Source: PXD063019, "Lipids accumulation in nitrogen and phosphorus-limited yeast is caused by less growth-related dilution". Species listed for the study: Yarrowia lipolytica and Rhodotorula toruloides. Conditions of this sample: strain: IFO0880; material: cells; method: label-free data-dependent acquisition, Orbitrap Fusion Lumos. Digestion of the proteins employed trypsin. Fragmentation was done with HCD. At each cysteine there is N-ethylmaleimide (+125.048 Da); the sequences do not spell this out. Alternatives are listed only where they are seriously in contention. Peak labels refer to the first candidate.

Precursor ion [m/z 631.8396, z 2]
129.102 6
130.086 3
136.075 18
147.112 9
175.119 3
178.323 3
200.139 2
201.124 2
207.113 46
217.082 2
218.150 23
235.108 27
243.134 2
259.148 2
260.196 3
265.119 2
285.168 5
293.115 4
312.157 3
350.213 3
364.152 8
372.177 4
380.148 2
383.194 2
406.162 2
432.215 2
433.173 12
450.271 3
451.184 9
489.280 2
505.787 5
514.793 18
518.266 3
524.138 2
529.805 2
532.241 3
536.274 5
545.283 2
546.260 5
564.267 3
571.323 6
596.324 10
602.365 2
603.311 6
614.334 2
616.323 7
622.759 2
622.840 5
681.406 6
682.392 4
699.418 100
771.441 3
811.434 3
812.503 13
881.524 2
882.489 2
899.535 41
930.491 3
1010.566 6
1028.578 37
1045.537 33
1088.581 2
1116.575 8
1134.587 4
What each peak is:
- y1-H2O, 129.10
- y1-NH3, 130.09
- imm Y, 136.08
- y1, 147.11
- y2-H2O, 200.14
- y2-NH3, 201.12
- a2, 207.11
- int ES, 217.08
- y2, 218.15
- b2, 235.11
- int YE-CO, 265.12
- int YE, 293.12
- y6 2+, 350.21
- b3, 364.15
- int YES, 380.15
- b4-H2O, 433.17
- y8 2+, 450.27
- b4, 451.18
- y4, 489.28
- y9-H2O 2+, 505.79
- y9 2+, 514.79
- a5, 536.27
- b5-H2O, 546.26
- b5, 564.27
- y10 2+, 596.32
- y5, 602.37
- precursor-H2O 2+, 622.84
- y6-H2O, 681.41
- y6-NH3, 682.39
- y6, 699.42
- y7, 812.50
- y8-H2O, 881.52
- y8, 899.54
- y9-H2O, 1010.57
- y9, 1028.58
- b9, 1045.54
- a10, 1088.58
- b10, 1116.58
Call: AYESLPLRDAK, confident
Mods: none
Chemical formula: C56H91N15O18
Monoisotopic mass: 1261.6667 Da
Explained intensity: 86%
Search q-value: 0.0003
Order not shown by the fragments: R8-D9